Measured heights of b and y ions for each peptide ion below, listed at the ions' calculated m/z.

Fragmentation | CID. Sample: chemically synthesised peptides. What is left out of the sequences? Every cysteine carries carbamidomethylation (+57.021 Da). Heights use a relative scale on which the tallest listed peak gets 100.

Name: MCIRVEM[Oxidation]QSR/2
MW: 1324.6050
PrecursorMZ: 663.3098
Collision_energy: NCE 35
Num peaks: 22
262.1510 5 y2
292.0784 18 b2
333.6474 4 y5++
383.1816 6 y6++
390.2096 17 y3
395.1909 2 b6++
405.1625 14 b3
461.2322 8 y7++
517.7742 25 y8++
532.7379 9 b8++
537.2449 52 y4
561.2636 50 b4
576.2540 12 b9++
666.2875 2 y5
765.3560 20 y6
789.3746 100 b6
921.4571 6 y7
936.4100 23 b7
1034.5411 3 y8
1064.4686 15 b8
1151.5006 35 b9
1194.5718 2 y9

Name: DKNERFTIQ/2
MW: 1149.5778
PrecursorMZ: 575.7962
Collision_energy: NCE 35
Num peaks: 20
244.1110 9 b4++
244.1292 9 b2
260.1605 13 y2
322.1616 1 b5++
332.6925 1 y5++
358.1721 5 b3
361.2082 2 y3
395.6957 1 b6++
397.2138 1 y6++
454.2352 2 y7++
487.2147 6 b4
508.2766 5 y4
643.3158 15 b5
664.3777 24 y5
790.3842 16 b6
793.4203 25 y6
891.4319 26 b7
907.4632 73 y7
1004.5160 100 b8
1035.5582 1 y8

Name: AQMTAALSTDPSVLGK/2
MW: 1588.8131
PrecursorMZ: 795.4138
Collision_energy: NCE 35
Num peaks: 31
317.2183 13 y3
331.1435 3 b3
416.2867 2 y4
432.1911 3 b4
452.2427 1 y9++
503.2282 8 b5
503.3188 8 y5
544.3033 1 y11++
574.2654 13 b6
579.8219 1 y12++
600.3715 41 y6
630.3457 1 y13++
687.3494 39 b7
695.8660 7 y14++
715.3985 31 y7
759.8953 2 y15++
774.3815 18 b8
816.4462 39 y8
875.4291 7 b9
903.4782 100 y9
990.4561 21 b10
1016.5623 43 y10
1087.5088 41 b11
1087.5994 41 y11
1158.6365 11 y12
1174.5409 2 b12
1259.6842 11 y13
1273.6093 14 b13
1386.6934 13 b14
1390.7246 7 y14
1443.7148 3 b15

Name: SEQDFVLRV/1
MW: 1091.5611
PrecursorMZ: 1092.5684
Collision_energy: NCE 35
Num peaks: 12
345.1405 1 b3
387.2714 2 y3
460.1674 3 b4
486.3398 3 y4
607.2358 5 b5
633.4083 100 y5
706.3043 6 b6
748.4352 5 y6
819.3883 2 b7
876.4938 51 y7
975.4894 23 b8
1005.5364 1 y8

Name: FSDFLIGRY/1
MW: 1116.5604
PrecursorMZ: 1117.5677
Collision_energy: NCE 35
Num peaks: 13
338.1823 1 y2
350.1347 1 b3
395.2037 1 y3
497.2031 1 b4
508.2878 1 y4
610.2871 4 b5
621.3719 2 y5
723.3712 2 b6
768.4403 100 y6
780.3926 1 b7
883.4672 5 y7
936.4938 12 b8
970.4993 1 y8

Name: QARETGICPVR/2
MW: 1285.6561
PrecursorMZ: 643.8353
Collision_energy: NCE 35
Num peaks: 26
200.1030 1 b2
274.1874 100 y2
293.6508 3 b5++
322.1616 9 b6++
322.6811 9 y5++
351.1918 6 y6++
356.2041 18 b3
371.2401 29 y3
466.2369 2 y8++
485.2467 19 b4
507.2453 8 b9++
531.2708 37 y4
544.2875 31 y9++
556.7795 26 b10++
579.8060 77 y10++
586.2944 54 b5
644.3549 1 y5
701.3763 27 y6
756.3999 30 b7
802.4240 47 y7
916.4305 41 b8
931.4666 49 y8
1013.4833 10 b9
1087.5677 4 y9
1112.5518 44 b10
1158.6049 10 y10